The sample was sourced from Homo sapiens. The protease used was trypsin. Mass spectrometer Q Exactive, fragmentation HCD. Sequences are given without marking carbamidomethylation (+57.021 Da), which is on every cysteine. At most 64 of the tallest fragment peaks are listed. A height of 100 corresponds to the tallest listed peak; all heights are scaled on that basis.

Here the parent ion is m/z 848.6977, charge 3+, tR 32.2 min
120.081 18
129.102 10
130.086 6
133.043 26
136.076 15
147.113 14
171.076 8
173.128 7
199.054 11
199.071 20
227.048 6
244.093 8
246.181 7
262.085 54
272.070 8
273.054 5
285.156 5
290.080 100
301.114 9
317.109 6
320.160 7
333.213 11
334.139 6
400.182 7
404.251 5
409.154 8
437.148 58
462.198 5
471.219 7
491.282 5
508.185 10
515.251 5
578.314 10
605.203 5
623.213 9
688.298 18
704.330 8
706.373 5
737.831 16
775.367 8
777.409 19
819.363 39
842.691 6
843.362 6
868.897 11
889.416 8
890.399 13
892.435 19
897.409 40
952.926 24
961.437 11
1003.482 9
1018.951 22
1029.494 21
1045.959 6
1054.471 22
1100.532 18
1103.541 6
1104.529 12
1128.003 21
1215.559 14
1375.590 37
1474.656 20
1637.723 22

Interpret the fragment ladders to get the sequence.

Precursor m/z = 848.6977, charge = 3+, neutral mass = 2543.071 Da.

Beginning at water plus a proton (19.018), read the y ions from the C-terminus:
y1 147.113: +128.095 = K
y2 246.181: +99.068 = V
y3 333.213: +87.032 = S
y4 404.251: +71.038 = A
y5 491.282: +87.031 = S
y6 578.314: +87.032 = S
y7 706.373: +128.059 = Q
y8 777.409: +71.036 = A
y9 892.435: +115.026 = D
y10 1029.494: +137.059 = H
y11 1100.532: +71.038 = A
y12 1215.559: +115.027 = D
y13 1375.590: +160.031 = C(+57.02)
y14 1474.656: +99.066 = V
y15 1637.723: +163.067 = Y
Beyond the last y ion, up to the whole peptide (MH+): 906.36 = a gap, not read here

Here is the b series, read from the N-terminus and starting from a proton (1.007):
b2 290.080: +289.073 = a gap, perhaps C(+57.02) + E
b3 437.148: +147.068 = F
b4 508.185: +71.037 = A
b5 623.213: +115.028 = D

Between the cleavages of b 623.213 and y 1637.723, by the precursor mass: 284.15 = a gap, perhaps Q + R

From these steps alone: <289.073>FAD<284.15>YVCDAHDAQSSASVK.

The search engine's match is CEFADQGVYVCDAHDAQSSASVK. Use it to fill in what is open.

289.073 = C(+57.02)E (calculated 289.073)
284.15 = QGV (calculated 284.148)
Its calculated mass is 2543.069 Da, and the precursor gives 2543.071.

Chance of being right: 99%
Labelled peaks: [(120.081, "Imm-F"), (129.102, "y1-H2O"), (130.086, "y1-NH3"), (133.043, "a1"), (136.076, "Imm-Y"), (147.113, "y1"), (244.093, "int DQ"), (246.181, "y2"), (262.085, "a2"), (272.070, "b2-H2O"), (285.156, "int QGV"), (290.080, "b2"), (301.114, "int DQG"), (320.160, "int GVY"), (333.213, "y3"), (334.139, "int FAD"), (400.182, "int DQGV"), (404.251, "y4"), (409.154, "a3"), (437.148, "b3"), (462.198, "int FADQ"), (491.282, "y5"), (508.185, "b4"), (515.251, "y10²⁺"), (578.314, "y6"), (605.203, "b5-H2O"), (623.213, "b5"), (688.298, "y13²⁺"), (706.373, "y7"), (737.831, "y14²⁺"), (777.409, "y8"), (819.363, "y15²⁺"), (842.691, "precursor-H2O³⁺"), (868.897, "y16²⁺"), (892.435, "y9"), (897.409, "y17²⁺"), (952.926, "y18-NH3²⁺"), (961.437, "y18²⁺"), (1018.951, "y19²⁺"), (1029.494, "y10"), (1045.959, "y20-NH3²⁺"), (1054.471, "y20²⁺"), (1100.532, "y11"), (1128.003, "y21²⁺"), (1215.559, "y12"), (1375.590, "y13"), (1474.656, "y14"), (1637.723, "y15")]